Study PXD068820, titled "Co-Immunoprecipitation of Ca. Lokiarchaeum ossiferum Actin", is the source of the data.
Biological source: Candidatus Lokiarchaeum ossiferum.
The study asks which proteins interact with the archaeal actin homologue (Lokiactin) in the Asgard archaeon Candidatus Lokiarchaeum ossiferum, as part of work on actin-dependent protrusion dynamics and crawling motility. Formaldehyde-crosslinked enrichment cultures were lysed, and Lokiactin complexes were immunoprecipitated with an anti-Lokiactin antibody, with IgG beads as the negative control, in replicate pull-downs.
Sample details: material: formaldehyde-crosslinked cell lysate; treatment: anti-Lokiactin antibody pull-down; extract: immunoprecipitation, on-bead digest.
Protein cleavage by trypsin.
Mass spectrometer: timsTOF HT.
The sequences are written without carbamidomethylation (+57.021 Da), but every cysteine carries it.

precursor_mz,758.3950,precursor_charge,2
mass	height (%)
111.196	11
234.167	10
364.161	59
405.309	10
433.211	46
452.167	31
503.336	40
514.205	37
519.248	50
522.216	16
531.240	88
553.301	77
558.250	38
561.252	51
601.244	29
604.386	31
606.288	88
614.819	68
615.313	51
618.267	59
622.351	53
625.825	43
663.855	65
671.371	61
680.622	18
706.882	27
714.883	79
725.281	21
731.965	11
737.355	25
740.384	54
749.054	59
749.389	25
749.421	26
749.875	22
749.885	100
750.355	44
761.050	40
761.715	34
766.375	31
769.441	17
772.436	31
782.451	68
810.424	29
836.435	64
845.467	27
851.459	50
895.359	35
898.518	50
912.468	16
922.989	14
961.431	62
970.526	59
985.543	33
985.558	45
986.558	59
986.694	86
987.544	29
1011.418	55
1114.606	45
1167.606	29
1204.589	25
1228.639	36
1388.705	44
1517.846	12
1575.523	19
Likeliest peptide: SSLNESFFTSLRK - high
Modifications: none; Elemental formula: C67H106N18O22; Calculated monoisotopic mass: 1514.7729 Da; Matched intensity: 28%; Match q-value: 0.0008; Source protein: Uncharacterized protein (NEF87_003837, A0ABY6HVK3); Observed mass: 1514.775 Da
Labelled peaks:
p-NH3++: 749.885
b5+: 531.240
y12++: 714.883
y10++: 614.819
y11++: 671.371
b6+: 618.267
y7+: 898.518
y9+: 1114.606
y4+: 503.336
b5-NH3+: 514.205
y10+: 1228.639
y8+: 985.543
y5+: 604.386
b6-NH3+: 601.244
p-H2O++: 749.389